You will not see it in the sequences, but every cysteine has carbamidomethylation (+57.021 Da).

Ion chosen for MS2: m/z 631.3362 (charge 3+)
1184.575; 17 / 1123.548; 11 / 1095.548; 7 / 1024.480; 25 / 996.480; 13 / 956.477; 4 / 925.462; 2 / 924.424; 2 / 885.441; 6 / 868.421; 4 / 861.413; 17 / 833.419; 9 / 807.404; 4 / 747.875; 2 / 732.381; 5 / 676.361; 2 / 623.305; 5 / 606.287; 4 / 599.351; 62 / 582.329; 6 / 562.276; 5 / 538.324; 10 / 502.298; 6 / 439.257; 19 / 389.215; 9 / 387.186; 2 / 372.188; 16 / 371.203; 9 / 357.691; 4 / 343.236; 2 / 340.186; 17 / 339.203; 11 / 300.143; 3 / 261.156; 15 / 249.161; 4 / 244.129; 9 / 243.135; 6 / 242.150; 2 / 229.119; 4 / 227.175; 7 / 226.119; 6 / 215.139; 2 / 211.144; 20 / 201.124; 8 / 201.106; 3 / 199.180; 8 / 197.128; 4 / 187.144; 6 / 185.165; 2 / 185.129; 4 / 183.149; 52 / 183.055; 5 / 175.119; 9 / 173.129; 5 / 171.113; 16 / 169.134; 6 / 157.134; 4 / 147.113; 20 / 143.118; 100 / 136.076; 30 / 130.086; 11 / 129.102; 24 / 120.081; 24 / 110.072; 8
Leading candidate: none found
Neutral mass: 1890.987 Da

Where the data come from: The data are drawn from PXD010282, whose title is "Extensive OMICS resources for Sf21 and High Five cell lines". The study's record names Spodoptera frugiperda and Trichoplusia ni. The digesting enzyme was trypsin. Peaks come from MaxQuant's processed lists, in which most multiply charged fragments are given as 1+.